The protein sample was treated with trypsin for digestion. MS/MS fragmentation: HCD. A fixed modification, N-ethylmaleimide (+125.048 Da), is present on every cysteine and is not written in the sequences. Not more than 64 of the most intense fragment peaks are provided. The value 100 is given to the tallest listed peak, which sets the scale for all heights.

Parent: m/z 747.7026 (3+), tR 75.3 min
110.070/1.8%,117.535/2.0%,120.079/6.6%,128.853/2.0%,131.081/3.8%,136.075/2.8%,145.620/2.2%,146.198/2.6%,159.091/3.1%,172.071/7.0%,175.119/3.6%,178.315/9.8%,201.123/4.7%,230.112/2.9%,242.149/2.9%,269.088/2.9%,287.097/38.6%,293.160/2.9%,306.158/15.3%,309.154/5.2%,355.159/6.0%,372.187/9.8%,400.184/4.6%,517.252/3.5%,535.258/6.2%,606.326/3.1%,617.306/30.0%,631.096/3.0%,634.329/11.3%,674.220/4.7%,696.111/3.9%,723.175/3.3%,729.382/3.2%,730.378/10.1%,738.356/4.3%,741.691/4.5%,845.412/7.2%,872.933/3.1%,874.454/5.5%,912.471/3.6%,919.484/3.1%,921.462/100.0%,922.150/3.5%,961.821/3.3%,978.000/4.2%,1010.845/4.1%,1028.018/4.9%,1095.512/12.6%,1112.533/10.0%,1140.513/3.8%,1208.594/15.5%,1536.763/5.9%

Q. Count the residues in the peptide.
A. It has 20 residues.

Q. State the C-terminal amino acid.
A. R, that is, arginine.

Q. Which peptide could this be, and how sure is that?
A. GNDIPNVSHVISYDIPVDMR
Reliability: 0.99
Other candidates: n/a

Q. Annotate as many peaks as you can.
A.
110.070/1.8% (imm H),117.535/2.0% (unassigned),120.079/6.6% (unassigned),128.853/2.0% (unassigned),131.081/3.8% (unassigned),136.075/2.8% (imm Y),145.620/2.2% (unassigned),146.198/2.6% (unassigned),159.091/3.1% (unassigned),172.071/7.0% (b2),175.119/3.6% (y1),178.315/9.8% (unassigned),201.123/4.7% (internal-IS),230.112/2.9% (unassigned),242.149/2.9% (unassigned),269.088/2.9% (b3-18),287.097/38.6% (b3),293.160/2.9% (unassigned),306.158/15.3% (y2),309.154/5.2% (y5^2),355.159/6.0% (unassigned),372.187/9.8% (a4),400.184/4.6% (b4),517.252/3.5% (b10^2),535.258/6.2% (internal-PNVSH),606.326/3.1% (unassigned),617.306/30.0% (y5),631.096/3.0% (unassigned),634.329/11.3% (internal-PNVSHV),674.220/4.7% (unassigned),696.111/3.9% (unassigned),723.175/3.3% (unassigned),729.382/3.2% (unassigned),730.378/10.1% (y6),738.356/4.3% (unassigned),741.691/4.5% (precursor-18^3),845.412/7.2% (y7),872.933/3.1% (y15^2),874.454/5.5% (unassigned),912.471/3.6% (unassigned),919.484/3.1% (unassigned),921.462/100.0% (y16^2),922.150/3.5% (unassigned),961.821/3.3% (unassigned),978.000/4.2% (y17^2),1010.845/4.1% (unassigned),1028.018/4.9% (unassigned),1095.512/12.6% (y9),1112.533/10.0% (unassigned),1140.513/3.8% (unassigned),1208.594/15.5% (y10),1536.763/5.9% (unassigned)

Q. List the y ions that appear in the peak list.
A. y1, y2, y5, y6, y7, y9, y10, y15, y16 and y17.

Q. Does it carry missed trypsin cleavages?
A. None were missed.

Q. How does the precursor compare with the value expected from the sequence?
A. Calculation gives m/z 747.7038, hence an error of -1.6 ppm.